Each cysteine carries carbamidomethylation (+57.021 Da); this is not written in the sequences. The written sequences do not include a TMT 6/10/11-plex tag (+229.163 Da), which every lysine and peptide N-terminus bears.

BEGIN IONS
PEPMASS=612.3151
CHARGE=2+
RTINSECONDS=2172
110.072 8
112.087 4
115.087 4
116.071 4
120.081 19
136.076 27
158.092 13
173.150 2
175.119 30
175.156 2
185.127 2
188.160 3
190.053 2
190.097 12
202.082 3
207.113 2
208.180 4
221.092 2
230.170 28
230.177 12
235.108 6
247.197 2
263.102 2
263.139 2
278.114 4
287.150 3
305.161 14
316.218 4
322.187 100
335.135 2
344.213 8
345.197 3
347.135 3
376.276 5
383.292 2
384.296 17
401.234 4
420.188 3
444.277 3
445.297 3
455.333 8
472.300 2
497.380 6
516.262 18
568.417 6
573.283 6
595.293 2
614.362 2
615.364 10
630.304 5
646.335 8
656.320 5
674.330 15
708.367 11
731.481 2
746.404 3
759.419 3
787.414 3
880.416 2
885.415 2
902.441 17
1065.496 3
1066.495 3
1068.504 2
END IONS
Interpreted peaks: 175.119 -> y1, 322.187 -> y2, 708.367 -> y6, 880.416 -> y8, 344.213 -> b1, 401.234 -> b2, 516.262 -> b3, 573.283 -> b4, 674.330 -> b5, 787.414 -> b6, 902.441 -> b7, 158.092 -> y1-NH3, 305.161 -> y2-NH3, 420.188 -> y3-NH3, 656.320 -> b5-H2O, 885.415 -> b7-NH3, 316.218 -> a1, 646.335 -> a5, 759.419 -> a6, 235.108 -> DF-CO internal, 263.102 -> DF internal, 112.087 -> imm R-NH3, 120.081 -> imm F, 230.170 -> intact tag
Match: NGDGTIDFR
Match probability: 0.99
Modified residues: only the fixed ones
Molecular formula: C49[13C]4H83N14[15N]O18
Monoisotopic mass: 1222.6145 Da
Neutral mass: 1222.616 Da
Stretches of unproven order: none

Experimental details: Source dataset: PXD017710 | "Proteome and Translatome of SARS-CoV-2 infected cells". Source organism: Homo sapiens. Experimental condition: run type: fraction series; material: cells; fraction: 2. The protein sample was treated with trypsin for digestion. Tandem mass spectra were obtained on Q Exactive HF by means of HCD fragmentation.